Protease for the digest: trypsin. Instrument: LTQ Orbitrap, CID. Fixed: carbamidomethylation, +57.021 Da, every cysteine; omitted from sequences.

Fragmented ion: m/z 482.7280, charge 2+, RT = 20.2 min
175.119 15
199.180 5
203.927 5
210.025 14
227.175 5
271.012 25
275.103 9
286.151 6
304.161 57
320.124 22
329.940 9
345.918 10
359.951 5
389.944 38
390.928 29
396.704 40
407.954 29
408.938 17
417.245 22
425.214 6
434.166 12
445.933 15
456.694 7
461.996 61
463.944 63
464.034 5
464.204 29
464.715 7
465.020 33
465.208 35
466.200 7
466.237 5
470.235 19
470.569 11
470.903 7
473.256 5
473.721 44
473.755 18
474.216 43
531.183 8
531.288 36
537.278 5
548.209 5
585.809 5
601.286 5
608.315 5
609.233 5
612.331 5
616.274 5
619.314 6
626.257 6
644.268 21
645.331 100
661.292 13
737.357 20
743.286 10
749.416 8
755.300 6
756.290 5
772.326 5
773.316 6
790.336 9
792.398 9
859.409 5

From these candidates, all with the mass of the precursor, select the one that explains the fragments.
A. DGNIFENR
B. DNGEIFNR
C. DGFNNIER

The answer is C.

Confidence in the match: 0.99
Peaks accounted for: 175.119 = y1, 286.151 = y2-H2O, 304.161 = y2, 320.124 = b3, 396.704 = y6^2, 417.245 = y3, 425.214 = y7^2, 434.166 = b4, 473.721 = precursor-H2O^2, 474.216 = precursor-NH3^2, 531.183 = b5-NH3, 531.288 = y4, 548.209 = b5, 644.268 = b6-NH3, 645.331 = y5, 661.292 = b6, 772.326 = b7-H2O, 773.316 = b7-NH3, 790.336 = b7, 792.398 = y6